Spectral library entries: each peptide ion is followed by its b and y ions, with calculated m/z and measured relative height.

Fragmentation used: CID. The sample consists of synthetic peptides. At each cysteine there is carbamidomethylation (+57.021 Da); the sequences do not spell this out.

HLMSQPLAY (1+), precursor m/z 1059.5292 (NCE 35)
366.202,1 y3; 382.191,4 b3; 463.255,18 y4; 469.223,3 b4; 591.314,3 y5; 597.281,58 b5
678.346,2 y6; 694.334,4 b6; 807.418,23 b7; 809.386,6 y7; 878.455,100 b8; 922.470,3 y8

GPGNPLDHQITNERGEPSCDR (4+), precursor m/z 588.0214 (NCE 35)
326.146,6 b4; 450.177,1 y3; 458.717,2 b9++; 515.259,6 b10++; 521.239,1 y13+++; 566.925,7 y14+++
572.608,3 b16+++; 605.268,2 y15+++; 610.260,3 y10++; 634.261,3 y5; 651.310,1 b7; 660.784,16 y11++
675.313,100 y17+++; 713.328,9 y18+++; 717.326,8 y12++; 732.335,38 y19+++; 781.355,4 y13++; 788.369,3 b8
849.884,2 y14++; 907.398,1 y15++

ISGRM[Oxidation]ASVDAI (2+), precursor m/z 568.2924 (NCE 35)
201.123,2 b2; 203.139,6 y2; 318.166,8 y3; 409.713,2 b8++; 414.246,3 b4; 417.234,4 y4
467.227,54 b9++; 502.745,100 b10++; 504.266,6 y5; 511.750,13 y10++; 561.281,3 b5; 632.318,10 b6
719.350,10 b7; 818.419,40 b8; 933.446,18 b9; 935.461,7 y9; 1004.483,10 b10; 1022.494,3 y10